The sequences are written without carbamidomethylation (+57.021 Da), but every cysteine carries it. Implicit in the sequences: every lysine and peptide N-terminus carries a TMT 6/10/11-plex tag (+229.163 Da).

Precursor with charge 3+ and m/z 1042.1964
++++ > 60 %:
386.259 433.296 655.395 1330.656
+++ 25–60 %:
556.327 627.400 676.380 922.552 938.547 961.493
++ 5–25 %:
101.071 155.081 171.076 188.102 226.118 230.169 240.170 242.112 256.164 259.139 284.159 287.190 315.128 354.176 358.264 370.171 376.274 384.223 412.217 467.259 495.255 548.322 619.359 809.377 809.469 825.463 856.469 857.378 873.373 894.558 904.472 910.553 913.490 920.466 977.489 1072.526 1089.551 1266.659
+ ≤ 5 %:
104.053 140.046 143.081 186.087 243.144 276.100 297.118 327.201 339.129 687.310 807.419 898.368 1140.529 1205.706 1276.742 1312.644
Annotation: y1 +K at 376.274 | y2 +G at 433.296 | y3 +D at 548.322 | y4 +A at 619.359 | y5 +G at 676.380 | y6 +M at 807.419 | y7 +P at 904.472 | y8 +G at 961.493 | y9 +Q at 1089.551 | y12 +P(+15.99)GA at 1330.656 | b1 +G at 287.190 | b2 +V at 386.259 | b4 +P(+15.99)G at 556.327 | b5 +V at 655.395 | b7 +PG at 809.469 | b8 +I at 922.552 | b11 +P(+15.99)GL at 1205.706 | b12 +A at 1276.742 | y9-NH3 at 1072.526 | y12-H2O at 1312.644 | a2 at 358.264 | a5 at 627.400 | a8 at 894.558 | int P(+15.99)G-CO at 143.081 | int PG at 155.081 | int P(+15.99)G at 171.076 | int QG at 186.087 | int P(+15.99)GA at 242.112 | int M(+15.99)Q at 276.100 | int GIP(+15.99) at 284.159 | int QGE-H2O at 297.118 | int QGE at 315.128 | int AQGP at 354.176 | int P(+15.99)GAQ at 370.171 | int P(+15.99)GLAG at 412.217 | immonium Q at 101.071 | immonium M at 104.053 | cleaved tag at 230.169
Leading candidate: GVP(+15.99)GVPGIP(+15.99)GLAGM(+15.99)QGEP(+15.99)GAQGPMGADGK 65% or GVP(+15.99)GVP(+15.99)GIPGLAGM(+15.99)QGEP(+15.99)GAQGPMGADGK 10%

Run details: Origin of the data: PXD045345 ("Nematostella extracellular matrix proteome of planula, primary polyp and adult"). Sample from Nematostella vectensis. Experimental condition: material: decellularized mesoglea (extracellular matrix). The digesting enzyme was trypsin. Acquired on Q Exactive.